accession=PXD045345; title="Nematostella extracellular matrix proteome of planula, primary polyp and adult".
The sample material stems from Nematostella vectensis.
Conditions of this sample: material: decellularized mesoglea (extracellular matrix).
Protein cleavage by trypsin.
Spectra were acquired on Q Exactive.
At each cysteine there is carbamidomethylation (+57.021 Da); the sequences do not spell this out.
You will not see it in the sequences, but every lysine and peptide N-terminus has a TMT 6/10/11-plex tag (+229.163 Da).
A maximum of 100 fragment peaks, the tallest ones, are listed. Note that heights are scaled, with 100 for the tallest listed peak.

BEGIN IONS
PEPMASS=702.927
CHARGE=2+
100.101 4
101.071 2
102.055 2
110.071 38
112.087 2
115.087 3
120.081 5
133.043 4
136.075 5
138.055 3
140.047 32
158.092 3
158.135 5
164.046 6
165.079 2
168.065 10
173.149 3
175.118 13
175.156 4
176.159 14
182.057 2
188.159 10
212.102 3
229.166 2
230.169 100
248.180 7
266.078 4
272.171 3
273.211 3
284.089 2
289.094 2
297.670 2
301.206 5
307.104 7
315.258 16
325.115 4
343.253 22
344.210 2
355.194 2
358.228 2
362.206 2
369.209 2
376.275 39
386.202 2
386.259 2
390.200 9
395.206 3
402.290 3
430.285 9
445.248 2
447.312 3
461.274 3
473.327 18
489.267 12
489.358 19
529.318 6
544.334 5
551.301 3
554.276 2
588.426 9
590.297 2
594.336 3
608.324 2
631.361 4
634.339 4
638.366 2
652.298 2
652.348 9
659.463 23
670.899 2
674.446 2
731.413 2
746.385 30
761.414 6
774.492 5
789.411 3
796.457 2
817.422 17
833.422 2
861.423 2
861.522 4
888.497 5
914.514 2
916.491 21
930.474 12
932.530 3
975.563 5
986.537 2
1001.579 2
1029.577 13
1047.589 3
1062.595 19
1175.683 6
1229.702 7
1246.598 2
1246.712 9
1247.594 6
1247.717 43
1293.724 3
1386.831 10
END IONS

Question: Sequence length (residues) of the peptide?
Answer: It contains 9 residues.

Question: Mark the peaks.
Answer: {"y1": 376.28, "y2": 489.36, "y3": 588.43, "y4": 659.46, "y5": 774.49, "y6": 861.52, "y7": 975.56, "y8": 1062.60, "b1": 343.25, "b2": 430.29, "b4": 631.36, "b5": 746.39, "b6": 817.42, "b7": 916.49, "b8": 1029.58, "a1": 315.26, "a2": 402.29, "a7": 888.50, "a8": 1001.58, "cleaved tag": 230.17}

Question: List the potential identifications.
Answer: LSNSDAVLK
Confidence: 0.99

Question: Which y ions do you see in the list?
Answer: y1, y2, y3, y4, y5, y6, y7 and y8.

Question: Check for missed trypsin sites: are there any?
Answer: Missed cleavages: none.

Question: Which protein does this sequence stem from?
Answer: VWFA domain-containing protein (NEMVEDRAFT_v1g207953, A7S7E3), residues 8398 to 8406.